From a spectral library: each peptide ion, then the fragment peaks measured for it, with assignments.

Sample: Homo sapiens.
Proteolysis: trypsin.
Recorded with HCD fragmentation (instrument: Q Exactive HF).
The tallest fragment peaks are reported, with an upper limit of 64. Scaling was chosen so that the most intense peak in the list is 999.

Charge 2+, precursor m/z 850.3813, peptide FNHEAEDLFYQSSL
m=136.076 i=999 = imm. Y
m=120.081 i=653 = imm. F
m=956.409 i=560 = b8
m=1103.476 i=509 = b9
m=843.323 i=427 = b7
m=292.129 i=340 = internal-YQ
m=219.134 i=251 = y2
m=129.102 i=219
m=110.071 i=209 = imm. H
m=101.071 i=179 = imm. Q
m=399.176 i=175 = b3
m=416.214 i=170 = y4-H2O
m=201.123 i=160 = y2-H2O
m=528.218 i=159 = b4
m=132.102 i=155 = y1
m=175.071 i=151 = internal-SS
m=181.097 i=148
m=599.257 i=139 = b5
m=728.295 i=133 = b6
m=283.143 i=131 = internal-FY-CO
m=418.208 i=121
m=1212.649 i=120
m=270.144 i=116
m=216.097 i=113 = internal-QS
m=198.087 i=111 = internal-QS-H2O
m=147.113 i=107
m=1201.678 i=106
m=1075.499 i=106
m=267.108 i=103 = internal-HE
m=1086.434 i=85
m=928.408 i=58 = a8
m=306.166 i=56 = y3
m=361.150 i=55
m=434.224 i=53 = y4
m=747.942 i=52
m=229.118 i=52 = internal-DL
m=381.169 i=50 = b3-H2O
m=183.149 i=50
m=175.119 i=49
m=173.128 i=48
m=147.076 i=48 = internal-SS-CO
m=939.394 i=46
m=826.302 i=45 = b7-NH3
m=311.138 i=44 = internal-FY
m=102.055 i=44 = imm. E
m=1085.454 i=43
m=275.103 i=43
m=1267.542 i=43 = b10+i
m=197.129 i=42
m=129.066 i=42
m=143.118 i=41
m=1202.656 i=40
m=1011.549 i=40
m=119.049 i=39
m=169.134 i=37
m=1266.533 i=37 = b10
m=705.313 i=37
m=825.317 i=37 = b7-H2O
m=199.181 i=37
m=211.143 i=37
m=938.386 i=36
m=242.148 i=36
m=582.218 i=33
m=523.260 i=33
Assignment confidence: near certain